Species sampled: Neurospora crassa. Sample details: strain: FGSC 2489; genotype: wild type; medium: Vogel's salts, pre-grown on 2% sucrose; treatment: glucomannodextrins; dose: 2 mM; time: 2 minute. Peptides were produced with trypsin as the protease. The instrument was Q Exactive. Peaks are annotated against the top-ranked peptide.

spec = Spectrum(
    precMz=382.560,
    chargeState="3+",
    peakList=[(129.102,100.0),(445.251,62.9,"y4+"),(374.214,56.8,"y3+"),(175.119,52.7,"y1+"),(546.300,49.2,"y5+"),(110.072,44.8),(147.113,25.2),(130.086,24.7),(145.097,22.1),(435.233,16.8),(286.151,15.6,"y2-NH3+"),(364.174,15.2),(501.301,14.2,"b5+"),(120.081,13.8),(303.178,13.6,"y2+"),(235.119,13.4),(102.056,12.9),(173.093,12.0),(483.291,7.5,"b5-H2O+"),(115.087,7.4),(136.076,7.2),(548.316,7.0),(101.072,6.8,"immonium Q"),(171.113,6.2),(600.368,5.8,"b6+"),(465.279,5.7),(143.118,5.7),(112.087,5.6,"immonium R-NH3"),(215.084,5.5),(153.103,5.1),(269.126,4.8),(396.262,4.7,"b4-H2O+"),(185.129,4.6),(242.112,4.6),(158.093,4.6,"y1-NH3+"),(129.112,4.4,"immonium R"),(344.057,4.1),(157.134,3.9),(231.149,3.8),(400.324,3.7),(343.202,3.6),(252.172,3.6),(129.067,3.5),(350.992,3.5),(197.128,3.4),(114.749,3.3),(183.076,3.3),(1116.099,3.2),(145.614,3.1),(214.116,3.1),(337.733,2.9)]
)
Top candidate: KLATSVTAAQR
Certainty: 0.99
Share of listed intensity explained: 42%; Bond coverage: 6 of 10; Protein's organism: Neurospora crassa; Observed mass: 1144.658 Da